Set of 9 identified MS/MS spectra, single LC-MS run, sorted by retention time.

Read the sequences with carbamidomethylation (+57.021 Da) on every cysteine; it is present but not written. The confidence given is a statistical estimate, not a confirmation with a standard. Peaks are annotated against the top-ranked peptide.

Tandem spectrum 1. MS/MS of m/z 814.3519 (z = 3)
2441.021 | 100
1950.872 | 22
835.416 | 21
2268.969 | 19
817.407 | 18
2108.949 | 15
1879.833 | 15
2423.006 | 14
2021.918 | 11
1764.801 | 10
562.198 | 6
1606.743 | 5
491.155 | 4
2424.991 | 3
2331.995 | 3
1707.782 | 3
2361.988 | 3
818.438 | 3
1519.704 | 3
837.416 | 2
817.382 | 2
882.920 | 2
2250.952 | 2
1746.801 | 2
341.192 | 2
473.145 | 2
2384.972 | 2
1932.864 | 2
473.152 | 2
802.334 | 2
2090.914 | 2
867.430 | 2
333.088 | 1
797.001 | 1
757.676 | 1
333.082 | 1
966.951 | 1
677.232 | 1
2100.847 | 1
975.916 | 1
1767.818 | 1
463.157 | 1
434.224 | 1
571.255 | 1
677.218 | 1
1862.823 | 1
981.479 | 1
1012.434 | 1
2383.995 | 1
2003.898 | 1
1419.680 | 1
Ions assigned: 341.192 is y3 | 571.255 is y5 | 867.430 is y8 | 434.224 is y8²⁺ | 981.479 is y9 | 1519.704 is y14 | 1606.743 is y15 | 1707.782 is y16 | 1764.801 is y17 | 882.920 is y17²⁺ | 1879.833 is y18 | 1950.872 is y19 | 2021.918 is y20 | 2108.949 is y21 | 2268.969 is y22 | 2383.995 is y23 | 333.088 is b3 | 491.155 is b5 | 562.198 is b6 | 677.218 is b7 | 2100.847 is b21 | 1746.801 is y17-H2O | 1862.823 is y18-NH3 | 1932.864 is y19-H2O | 966.951 is y19-H2O²⁺ | 2003.898 is y20-H2O | 2090.914 is y21-H2O | 2250.952 is y22-H2O | 473.145 is b5-H2O | 2441.021 is precursor
Proposed peptides:
- GDCSAADGTSTGGHWNPAKDDHGK	very high
Monoisotopic mass: 2440.0098 Da
Backbone bonds with an ion: 14 of 23
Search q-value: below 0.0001

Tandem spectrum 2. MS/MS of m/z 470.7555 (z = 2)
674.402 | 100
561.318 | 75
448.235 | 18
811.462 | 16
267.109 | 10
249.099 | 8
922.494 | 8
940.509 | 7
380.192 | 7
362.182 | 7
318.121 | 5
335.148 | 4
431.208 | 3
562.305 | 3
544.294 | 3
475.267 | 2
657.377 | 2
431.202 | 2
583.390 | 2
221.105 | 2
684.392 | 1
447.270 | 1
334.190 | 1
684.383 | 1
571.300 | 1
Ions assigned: 335.148 is y2 | 448.235 is y3 | 561.318 is y4 | 674.402 is y5 | 811.462 is y6 | 267.109 is b2 | 380.192 is b3 | 318.121 is y2-NH3 | 431.208 is y3-NH3 | 544.294 is y4-NH3 | 657.377 is y5-NH3 | 249.099 is b2-H2O | 362.182 is b3-H2O | 475.267 is b4-H2O | 940.509 is precursor
Proposed peptides:
- EHILLCR	very high
Monoisotopic mass: 939.4960 Da
Backbone bonds with an ion: 5 of 6
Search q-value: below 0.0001

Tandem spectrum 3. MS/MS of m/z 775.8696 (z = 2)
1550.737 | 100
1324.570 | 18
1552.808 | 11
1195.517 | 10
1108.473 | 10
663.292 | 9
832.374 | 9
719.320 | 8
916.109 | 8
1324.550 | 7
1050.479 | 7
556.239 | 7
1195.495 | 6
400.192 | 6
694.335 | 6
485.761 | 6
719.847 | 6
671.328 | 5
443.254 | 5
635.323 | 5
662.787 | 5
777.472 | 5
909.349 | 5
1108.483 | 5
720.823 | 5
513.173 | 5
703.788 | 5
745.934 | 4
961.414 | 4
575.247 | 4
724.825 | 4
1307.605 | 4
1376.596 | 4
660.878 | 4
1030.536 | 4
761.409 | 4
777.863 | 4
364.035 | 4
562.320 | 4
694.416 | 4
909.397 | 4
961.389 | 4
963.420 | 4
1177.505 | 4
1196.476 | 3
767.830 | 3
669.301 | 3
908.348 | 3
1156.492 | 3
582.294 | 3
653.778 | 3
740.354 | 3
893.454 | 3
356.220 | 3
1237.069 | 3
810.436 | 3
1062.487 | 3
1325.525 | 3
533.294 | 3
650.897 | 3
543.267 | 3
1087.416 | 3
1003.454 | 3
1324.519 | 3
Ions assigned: 669.301 is y5 | 832.374 is y6 | 961.414 is y7 | 1108.483 is y8 | 1195.517 is y9 | 1324.550 is y10 | 662.787 is y10²⁺ | 719.320 is y11²⁺ | 356.220 is b3 | 443.254 is b4 | 1376.596 is b11 | 400.192 is y3-NH3 | 1177.505 is y9-H2O | 653.778 is y10-H2O²⁺
Proposed peptides:
- IIESFEYDHQNR	very high
Monoisotopic mass: 1549.7161 Da
Backbone bonds with an ion: 8 of 11
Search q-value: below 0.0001

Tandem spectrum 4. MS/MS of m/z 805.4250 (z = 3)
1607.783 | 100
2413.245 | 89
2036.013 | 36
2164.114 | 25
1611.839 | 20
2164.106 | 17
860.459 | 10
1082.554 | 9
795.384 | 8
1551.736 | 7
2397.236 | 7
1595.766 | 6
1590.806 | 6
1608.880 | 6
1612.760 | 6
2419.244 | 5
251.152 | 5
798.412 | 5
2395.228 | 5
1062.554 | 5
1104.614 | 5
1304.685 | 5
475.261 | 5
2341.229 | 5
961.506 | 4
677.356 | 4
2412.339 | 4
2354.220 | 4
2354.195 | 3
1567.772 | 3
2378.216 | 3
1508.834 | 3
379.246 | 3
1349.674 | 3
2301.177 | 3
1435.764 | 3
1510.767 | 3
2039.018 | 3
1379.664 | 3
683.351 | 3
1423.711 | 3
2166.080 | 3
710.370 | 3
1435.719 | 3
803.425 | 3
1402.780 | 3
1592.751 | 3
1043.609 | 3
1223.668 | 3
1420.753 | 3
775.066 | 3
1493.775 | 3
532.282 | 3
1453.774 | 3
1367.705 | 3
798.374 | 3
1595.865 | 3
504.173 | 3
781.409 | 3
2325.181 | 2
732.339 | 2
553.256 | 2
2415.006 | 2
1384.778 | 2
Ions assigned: 475.261 is y4 | 803.425 is y7 | 860.459 is y8 | 961.506 is y9 | 1062.554 is y10 | 1304.685 is y12 | 710.370 is y13²⁺ | 2036.013 is y18 | 2164.106 is y19 | 1082.554 is y19²⁺ | 2301.177 is y20 | 251.152 is b2 | 379.246 is b3 | 1223.668 is b10 | 1453.774 is b12 | 1611.839 is b14 | 1435.719 is b12-H2O | 732.339 is int. PLCVFD
Proposed peptides:
- LHKPLCVFDLETTGTNIGKDR	very high
Monoisotopic mass: 2413.2424 Da
Backbone bonds with an ion: 11 of 20
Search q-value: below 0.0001

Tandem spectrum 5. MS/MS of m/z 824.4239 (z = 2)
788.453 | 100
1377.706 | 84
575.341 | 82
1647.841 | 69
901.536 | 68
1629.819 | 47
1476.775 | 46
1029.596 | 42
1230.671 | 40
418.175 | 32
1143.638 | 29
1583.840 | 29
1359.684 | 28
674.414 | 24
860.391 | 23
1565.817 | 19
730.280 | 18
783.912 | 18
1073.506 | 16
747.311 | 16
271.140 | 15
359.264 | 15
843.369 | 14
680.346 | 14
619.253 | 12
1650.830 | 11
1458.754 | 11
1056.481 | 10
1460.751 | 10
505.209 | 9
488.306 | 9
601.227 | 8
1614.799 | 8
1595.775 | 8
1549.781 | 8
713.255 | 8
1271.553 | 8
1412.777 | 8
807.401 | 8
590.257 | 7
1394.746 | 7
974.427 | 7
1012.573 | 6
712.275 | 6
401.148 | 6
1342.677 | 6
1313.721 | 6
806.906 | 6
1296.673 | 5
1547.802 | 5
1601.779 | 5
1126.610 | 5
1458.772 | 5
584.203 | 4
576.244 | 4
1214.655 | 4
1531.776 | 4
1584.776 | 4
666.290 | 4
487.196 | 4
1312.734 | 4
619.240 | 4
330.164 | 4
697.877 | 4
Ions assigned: 359.264 is y3 | 488.306 is y4 | 575.341 is y5 | 674.414 is y6 | 788.453 is y7 | 901.536 is y8 | 1029.596 is y9 | 1143.638 is y10 | 1230.671 is y11 | 1377.706 is y12 | 1476.775 is y13 | 271.140 is b3 | 418.175 is b4 | 505.209 is b5 | 619.253 is b6 | 747.311 is b7 | 860.391 is b8 | 974.427 is b9 | 1073.506 is b10 | 1012.573 is y9-NH3 | 1126.610 is y10-NH3 | 1359.684 is y12-H2O | 680.346 is y12-H2O²⁺ | 1412.777 is y13-CH4SO | 1458.754 is y13-H2O | 401.148 is b4-NH3 | 487.196 is b5-H2O | 730.280 is b7-NH3 | 843.369 is b8-NH3 | 1056.481 is b10-NH3 | 1647.841 is precursor | 330.164 is int. SEL
Proposed peptides:
- GNVM[+15.9949]SNQINVSELVK	very high
Monoisotopic mass: 1646.8298 Da
Backbone bonds with an ion: 11 of 14
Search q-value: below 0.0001

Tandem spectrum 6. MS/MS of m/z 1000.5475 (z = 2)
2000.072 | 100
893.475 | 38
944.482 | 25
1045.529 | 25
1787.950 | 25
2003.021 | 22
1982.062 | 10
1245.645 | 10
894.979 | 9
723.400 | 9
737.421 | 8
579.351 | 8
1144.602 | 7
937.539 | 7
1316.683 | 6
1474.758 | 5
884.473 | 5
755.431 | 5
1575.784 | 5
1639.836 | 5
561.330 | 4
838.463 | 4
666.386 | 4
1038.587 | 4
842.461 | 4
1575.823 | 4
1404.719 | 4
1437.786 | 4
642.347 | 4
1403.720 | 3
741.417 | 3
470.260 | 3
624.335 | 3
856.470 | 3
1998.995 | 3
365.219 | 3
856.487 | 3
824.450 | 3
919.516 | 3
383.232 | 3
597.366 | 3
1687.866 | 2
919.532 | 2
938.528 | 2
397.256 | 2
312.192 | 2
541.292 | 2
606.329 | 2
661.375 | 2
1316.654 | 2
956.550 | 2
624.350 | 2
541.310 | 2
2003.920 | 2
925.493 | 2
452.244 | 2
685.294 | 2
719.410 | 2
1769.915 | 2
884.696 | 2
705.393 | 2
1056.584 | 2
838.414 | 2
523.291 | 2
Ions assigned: 397.256 is y3 | 661.375 is y5 | 944.482 is y8 | 1045.529 is y9 | 1144.602 is y10 | 1245.645 is y11 | 1316.683 is y12 | 1403.720 is y13 | 1474.758 is y14 | 1575.784 is y15 | 893.475 is y17²⁺ | 312.192 is b3 | 597.366 is b6 | 755.431 is b8 | 856.470 is b9 | 1056.584 is b11 | 884.473 is y17-H2O²⁺ | 579.351 is b6-H2O | 666.386 is b7-H2O | 737.421 is b8-H2O | 838.463 is b9-H2O | 937.539 is b10-H2O | 1038.587 is b11-H2O | 2000.072 is precursor | 383.232 is int. PLTA | 470.260 is int. PLTAS | 685.294 is int. PGETYH | 1404.719 is y13 isotope
Proposed peptides:
- TIPLTASATVTPGETYHLK	very high
Monoisotopic mass: 1999.0626 Da
Backbone bonds with an ion: 12 of 18
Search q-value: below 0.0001

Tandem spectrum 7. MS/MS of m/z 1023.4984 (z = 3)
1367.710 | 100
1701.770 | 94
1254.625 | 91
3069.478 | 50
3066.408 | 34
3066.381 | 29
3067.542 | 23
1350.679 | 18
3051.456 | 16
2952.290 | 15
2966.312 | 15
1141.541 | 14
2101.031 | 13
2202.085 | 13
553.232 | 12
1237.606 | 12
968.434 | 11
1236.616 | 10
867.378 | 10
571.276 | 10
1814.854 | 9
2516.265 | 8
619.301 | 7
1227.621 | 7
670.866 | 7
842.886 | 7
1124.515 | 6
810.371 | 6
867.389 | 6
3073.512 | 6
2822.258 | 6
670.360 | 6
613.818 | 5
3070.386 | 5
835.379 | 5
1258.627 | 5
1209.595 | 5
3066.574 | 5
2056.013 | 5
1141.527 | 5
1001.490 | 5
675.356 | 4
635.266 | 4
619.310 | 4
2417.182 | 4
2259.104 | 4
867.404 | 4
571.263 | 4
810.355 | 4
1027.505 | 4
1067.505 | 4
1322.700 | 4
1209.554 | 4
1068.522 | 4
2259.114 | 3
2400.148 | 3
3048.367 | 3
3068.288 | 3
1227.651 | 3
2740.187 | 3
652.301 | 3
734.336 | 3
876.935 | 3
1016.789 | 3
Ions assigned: 553.232 is y5 | 652.301 is y6 | 810.371 is y8 | 867.389 is y9 | 968.434 is y10 | 1067.505 is y11 | 1701.770 is y17 | 1814.854 is y18 | 1027.505 is b10 | 1141.541 is b11 | 571.276 is b11²⁺ | 1254.625 is b12 | 1367.710 is b13 | 1001.490 is b19²⁺ | 2101.031 is b20 | 2202.085 is b21 | 2259.104 is b22 | 2417.182 is b24 | 2516.265 is b25 | 1258.627 is b25²⁺ | 635.266 is y6-NH3 | 1124.515 is b11-NH3 | 1236.616 is b12-H2O | 1237.606 is b12-NH3 | 619.301 is b12-NH3²⁺ | 1350.679 is b13-NH3 | 675.356 is b13-H2O²⁺ | 2400.148 is b24-NH3
Proposed peptides:
- GFHINSSGNLNLIPGSYTEVTGGTVSM[+15.9949]DGK	high
Monoisotopic mass: 3067.4557 Da
Backbone bonds with an ion: 10 of 29
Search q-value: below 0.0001

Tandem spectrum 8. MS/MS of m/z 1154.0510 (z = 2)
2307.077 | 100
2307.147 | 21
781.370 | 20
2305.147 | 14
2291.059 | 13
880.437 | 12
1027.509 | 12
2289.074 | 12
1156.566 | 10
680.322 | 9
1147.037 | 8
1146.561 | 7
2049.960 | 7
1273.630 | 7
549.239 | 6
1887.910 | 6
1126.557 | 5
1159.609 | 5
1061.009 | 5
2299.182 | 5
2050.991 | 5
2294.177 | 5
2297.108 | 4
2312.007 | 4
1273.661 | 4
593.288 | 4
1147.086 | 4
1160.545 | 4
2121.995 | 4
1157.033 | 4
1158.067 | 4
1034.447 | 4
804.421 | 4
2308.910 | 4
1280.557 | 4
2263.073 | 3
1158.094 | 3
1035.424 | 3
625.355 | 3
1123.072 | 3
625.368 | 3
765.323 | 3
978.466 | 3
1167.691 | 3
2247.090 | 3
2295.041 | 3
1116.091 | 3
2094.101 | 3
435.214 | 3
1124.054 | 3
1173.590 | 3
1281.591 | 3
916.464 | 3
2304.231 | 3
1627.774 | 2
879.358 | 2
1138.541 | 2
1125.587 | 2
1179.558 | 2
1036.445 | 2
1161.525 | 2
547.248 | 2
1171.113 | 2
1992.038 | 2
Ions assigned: 435.214 is y5 | 593.288 is y7 | 680.322 is y8 | 781.370 is y9 | 880.437 is y10 | 1027.509 is y11 | 1126.557 is y12 | 1273.630 is y13 | 2049.960 is y21 | 1061.009 is y22²⁺ | 549.239 is b6 | 1034.447 is b11 | 1627.774 is b16 | 2307.077 is precursor
Proposed peptides:
- DAAYGASQNGVFVFVTSGTGSSGK	high
Monoisotopic mass: 2306.0815 Da
Backbone bonds with an ion: 11 of 23
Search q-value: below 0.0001

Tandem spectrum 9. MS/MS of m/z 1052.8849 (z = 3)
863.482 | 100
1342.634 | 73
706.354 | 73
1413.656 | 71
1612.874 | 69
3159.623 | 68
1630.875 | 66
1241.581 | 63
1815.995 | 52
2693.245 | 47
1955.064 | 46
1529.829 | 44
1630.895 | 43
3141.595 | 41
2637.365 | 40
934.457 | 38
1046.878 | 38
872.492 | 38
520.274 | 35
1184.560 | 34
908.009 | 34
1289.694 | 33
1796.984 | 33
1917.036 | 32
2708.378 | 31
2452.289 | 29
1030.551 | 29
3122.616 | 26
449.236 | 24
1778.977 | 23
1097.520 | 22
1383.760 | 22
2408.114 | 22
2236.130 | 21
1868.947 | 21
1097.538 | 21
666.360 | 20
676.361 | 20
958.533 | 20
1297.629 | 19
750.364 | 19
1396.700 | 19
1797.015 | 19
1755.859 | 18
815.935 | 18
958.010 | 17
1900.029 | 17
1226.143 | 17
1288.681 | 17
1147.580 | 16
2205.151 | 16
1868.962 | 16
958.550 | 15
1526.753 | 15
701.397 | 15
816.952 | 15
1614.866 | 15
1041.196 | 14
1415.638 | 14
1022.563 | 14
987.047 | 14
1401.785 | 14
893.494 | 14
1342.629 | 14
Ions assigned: 449.236 is y4 | 520.274 is y5 | 706.354 is y6 | 934.457 is y8 | 1097.520 is y9 | 1184.560 is y10 | 1241.581 is y11 | 1342.629 is y12 | 1413.656 is y13 | 1526.753 is y14 | 1755.859 is y16 | 1868.947 is y17 | 2236.130 is y21 | 1288.681 is b13 | 1401.785 is b14 | 701.397 is b14²⁺ | 1529.829 is b15 | 1630.875 is b16 | 815.935 is b16²⁺ | 872.492 is b17²⁺ | 908.009 is b18²⁺ | 958.533 is b19²⁺ | 987.047 is b20²⁺ | 1030.551 is b21²⁺ | 1226.143 is b24²⁺ | 2637.365 is b25 | 2708.378 is b26 | 1383.760 is b14-H2O | 1612.874 is b16-H2O | 863.482 is b17-H2O²⁺ | 1796.984 is b18-H2O | 1955.064 is b20-H2O | 2205.151 is b22-H2O | 1046.878 is precursor-H2O³⁺
Proposed peptides:
- SATSIKYLGPNGVLQTLATGSYDIWANTSK	high
Monoisotopic mass: 3155.6139 Da
Backbone bonds with an ion: 14 of 29
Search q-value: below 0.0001
Likely co-fragmented peptide: YSTLPTSPCGTFTYGQVEDYTINIASSGK, 3+, precursor 1053.16. Ions: 676.361 is y7 | 750.364 is b7 | 1297.629 is y12 | 1396.700 is y13 | 2408.114 is y22 | 2693.245 is y25

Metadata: Source species: Chryseobacterium nematophagum. The digestion used trypsin. For these measurements the instrument was timsTOF HT.